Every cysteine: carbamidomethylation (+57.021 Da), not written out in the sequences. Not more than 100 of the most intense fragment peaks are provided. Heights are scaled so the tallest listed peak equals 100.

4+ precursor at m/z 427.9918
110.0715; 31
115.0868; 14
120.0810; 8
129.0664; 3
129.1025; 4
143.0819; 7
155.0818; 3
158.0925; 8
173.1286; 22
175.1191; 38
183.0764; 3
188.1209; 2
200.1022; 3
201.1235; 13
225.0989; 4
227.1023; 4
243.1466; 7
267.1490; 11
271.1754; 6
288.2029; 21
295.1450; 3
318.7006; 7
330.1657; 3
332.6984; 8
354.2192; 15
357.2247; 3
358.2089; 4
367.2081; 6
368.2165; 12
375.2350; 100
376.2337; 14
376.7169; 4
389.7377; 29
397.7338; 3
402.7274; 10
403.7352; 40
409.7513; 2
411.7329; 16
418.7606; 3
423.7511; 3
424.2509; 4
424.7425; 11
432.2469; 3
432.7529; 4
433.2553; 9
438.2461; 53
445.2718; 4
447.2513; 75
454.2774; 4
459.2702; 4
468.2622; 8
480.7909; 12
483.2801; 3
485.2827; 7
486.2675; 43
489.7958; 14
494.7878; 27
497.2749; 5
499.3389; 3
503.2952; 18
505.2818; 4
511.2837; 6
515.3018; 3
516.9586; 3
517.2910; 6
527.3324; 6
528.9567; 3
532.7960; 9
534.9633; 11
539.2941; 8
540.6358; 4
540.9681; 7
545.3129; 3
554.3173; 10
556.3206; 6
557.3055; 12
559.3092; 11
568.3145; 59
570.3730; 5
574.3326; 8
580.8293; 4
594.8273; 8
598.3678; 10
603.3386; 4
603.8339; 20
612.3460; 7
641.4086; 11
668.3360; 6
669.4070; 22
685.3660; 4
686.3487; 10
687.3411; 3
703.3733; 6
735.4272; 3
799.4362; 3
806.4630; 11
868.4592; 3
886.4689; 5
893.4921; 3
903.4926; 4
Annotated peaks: y1 (175.1191); y2 (288.2029); y3 (375.2350); y3^2 (188.1209); y4 (503.2952); y5 (574.3326); y6 (703.3733); y8 (903.4926); b2 (143.0819); b3 (200.1022); b6 (556.3206); b7 (669.4070); b8 (806.4630); b8^2 (403.7352); b9 (893.4921); b9^2 (447.2513); b11^2 (568.3145); b12^2 (603.8339); y1-NH3 (158.0925); y2-NH3 (271.1754); y3-H2O (357.2247); y3-NH3 (358.2089); y4-H2O (485.2827); y4-NH3 (486.2675); y4-H2O^2 (243.1466); y5-NH3 (557.3055); y6-H2O (685.3660); y6-NH3 (686.3487); y7-NH3 (799.4362); y8-NH3 (886.4689); b6-NH3 (539.2941); b9-H2O^2 (438.2461); b10-H2O^2 (494.7878); b11-H2O^2 (559.3092); b12-H2O^2 (594.8273); a2 (115.0868); a7 (641.4086); internal AG (129.0664); internal LS-CO (173.1286); internal LS (201.1235); internal HS (225.0989); internal SLE (330.1657); immonium H (110.0715)
Rank 1: AAGRLSIHSLEAQSLR [99%]
PTMs: none | Formula: C72H125N25O23 | Matched intensity: 67% | Backbone bonds with an ion: 12 of 15

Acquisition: Sample conditions: run type: standard. Fragmented using HCD. Origin: chemical peptide synthesis.